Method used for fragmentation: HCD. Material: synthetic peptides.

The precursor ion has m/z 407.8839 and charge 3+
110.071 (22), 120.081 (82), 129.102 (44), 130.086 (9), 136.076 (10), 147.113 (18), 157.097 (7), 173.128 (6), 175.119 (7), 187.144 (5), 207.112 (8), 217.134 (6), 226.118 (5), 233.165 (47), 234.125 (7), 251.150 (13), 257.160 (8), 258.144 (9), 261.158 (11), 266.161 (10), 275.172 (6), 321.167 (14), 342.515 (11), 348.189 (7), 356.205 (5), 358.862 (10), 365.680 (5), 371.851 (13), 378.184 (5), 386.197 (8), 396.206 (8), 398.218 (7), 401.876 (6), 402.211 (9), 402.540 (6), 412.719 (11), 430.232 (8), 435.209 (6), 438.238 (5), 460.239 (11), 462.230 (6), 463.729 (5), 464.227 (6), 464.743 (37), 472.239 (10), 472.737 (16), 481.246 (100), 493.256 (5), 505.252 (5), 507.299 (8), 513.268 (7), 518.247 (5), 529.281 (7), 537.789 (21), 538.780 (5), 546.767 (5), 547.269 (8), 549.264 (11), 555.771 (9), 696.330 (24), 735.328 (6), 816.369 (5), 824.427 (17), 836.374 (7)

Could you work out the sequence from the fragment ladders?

Precursor record: m/z 407.8839 | charge 3+ | neutral mass 1220.630 Da.

y series, reading in from the C-terminus, initial value water plus a proton (19.018):
y1 147.113: +128.095 = K
y3 348.189: +201.076 = possibly N + S (order not shown)
y4 462.230: +114.041 = N
y5 549.264: +87.034 = S
y6 696.330: +147.066 = F
y7 824.427: +128.097 = K
The last y ion falls 397.21 short of MH+, which corresponds to a stretch of undetermined residues

Here is the b series, read from the N-terminus and starting from a proton (1.007):
b2 261.158: +260.151 = possibly F + L/I (order not shown)
b3 398.218: +137.060 = H

The steps fix (260.151 Da)HKFSN(201.076 Da)K, where a mass stands for residues that they leave open.

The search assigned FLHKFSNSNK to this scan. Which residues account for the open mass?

FL weighs 260.152, for the gap of 260.151.
SN weighs 201.075, for the gap of 201.076.
Peptide mass: 1220.630 Da (calculated).

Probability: 99%
Assigned peaks: 110.07 = H immonium, 120.08 = F immonium, 129.10 = y1-H2O, 130.09 = y1-NH3, 147.11 = y1, 233.17 = a2, 251.15 = int. LH, 261.16 = b2, 266.16 = int. HK, 321.17 = y8 3+, 348.19 = y3, 358.86 = y9 3+, 398.22 = b3, 401.88 = prec-H2O 3+, 402.21 = prec-NH3 3+, 412.72 = y7 2+, 462.23 = y4, 472.24 = b8-H2O 2+, 472.74 = b8-NH3 2+, 481.25 = b8 2+, 529.28 = y9-NH3 2+, 537.79 = y9 2+, 549.26 = y5, 696.33 = y6, 824.43 = y7